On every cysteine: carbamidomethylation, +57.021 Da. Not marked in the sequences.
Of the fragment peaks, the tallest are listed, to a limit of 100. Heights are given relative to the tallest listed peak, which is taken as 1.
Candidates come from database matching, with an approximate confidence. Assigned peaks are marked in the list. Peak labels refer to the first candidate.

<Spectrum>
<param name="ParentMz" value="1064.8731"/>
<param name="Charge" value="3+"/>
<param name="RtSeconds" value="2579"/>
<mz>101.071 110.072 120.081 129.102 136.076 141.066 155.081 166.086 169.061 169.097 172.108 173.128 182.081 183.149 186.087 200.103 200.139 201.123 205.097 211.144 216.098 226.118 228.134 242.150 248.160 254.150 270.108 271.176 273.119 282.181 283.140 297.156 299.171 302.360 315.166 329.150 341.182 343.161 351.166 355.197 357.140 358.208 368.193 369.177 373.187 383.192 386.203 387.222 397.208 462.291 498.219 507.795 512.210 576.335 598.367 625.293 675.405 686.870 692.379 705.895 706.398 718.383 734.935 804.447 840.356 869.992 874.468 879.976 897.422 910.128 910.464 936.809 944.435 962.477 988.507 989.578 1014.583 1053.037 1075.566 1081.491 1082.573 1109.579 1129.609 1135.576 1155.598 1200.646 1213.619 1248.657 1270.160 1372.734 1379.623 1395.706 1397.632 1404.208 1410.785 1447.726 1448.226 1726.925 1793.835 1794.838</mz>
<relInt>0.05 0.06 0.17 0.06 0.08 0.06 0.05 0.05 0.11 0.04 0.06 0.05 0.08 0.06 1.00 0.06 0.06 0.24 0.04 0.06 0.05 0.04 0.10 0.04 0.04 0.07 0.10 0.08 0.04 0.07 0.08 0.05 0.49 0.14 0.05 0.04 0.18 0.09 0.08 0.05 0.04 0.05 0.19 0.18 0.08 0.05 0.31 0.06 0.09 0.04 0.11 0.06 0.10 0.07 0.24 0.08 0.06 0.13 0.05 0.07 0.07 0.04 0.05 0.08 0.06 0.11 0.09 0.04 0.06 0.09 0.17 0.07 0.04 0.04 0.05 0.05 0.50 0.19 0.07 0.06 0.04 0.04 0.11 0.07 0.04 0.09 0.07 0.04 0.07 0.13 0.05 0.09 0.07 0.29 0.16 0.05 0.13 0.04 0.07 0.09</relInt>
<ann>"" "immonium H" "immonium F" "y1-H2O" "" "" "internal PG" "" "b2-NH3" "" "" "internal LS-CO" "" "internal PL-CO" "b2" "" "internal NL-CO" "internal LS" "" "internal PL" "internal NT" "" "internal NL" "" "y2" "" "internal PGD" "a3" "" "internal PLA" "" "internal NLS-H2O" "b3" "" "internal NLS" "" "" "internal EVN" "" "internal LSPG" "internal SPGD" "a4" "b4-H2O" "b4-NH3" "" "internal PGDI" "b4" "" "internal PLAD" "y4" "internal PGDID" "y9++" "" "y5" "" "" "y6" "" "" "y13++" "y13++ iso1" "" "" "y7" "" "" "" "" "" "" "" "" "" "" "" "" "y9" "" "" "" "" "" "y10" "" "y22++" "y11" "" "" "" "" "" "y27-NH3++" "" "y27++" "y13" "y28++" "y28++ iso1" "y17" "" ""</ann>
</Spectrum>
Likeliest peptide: ANLSPGDIDFVEAHGTGTPLADPIEVNTLTK
Match probability: 90%
Mods: none
Molecular formula: C140H222N36O49
Calculated mass: 3191.5986 Da
Share of listed intensity explained: 60%
Bond coverage: 14 of 30
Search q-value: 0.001
Measured neutral mass: 3191.597 Da

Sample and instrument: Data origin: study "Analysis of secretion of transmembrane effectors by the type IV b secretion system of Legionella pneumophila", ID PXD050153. The sample is from Legionella pneumophila. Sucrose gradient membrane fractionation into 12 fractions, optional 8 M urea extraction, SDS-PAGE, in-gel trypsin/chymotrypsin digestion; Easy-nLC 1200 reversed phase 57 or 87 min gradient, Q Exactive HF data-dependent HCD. Digestion was done with trypsin. Fragmentation by HCD.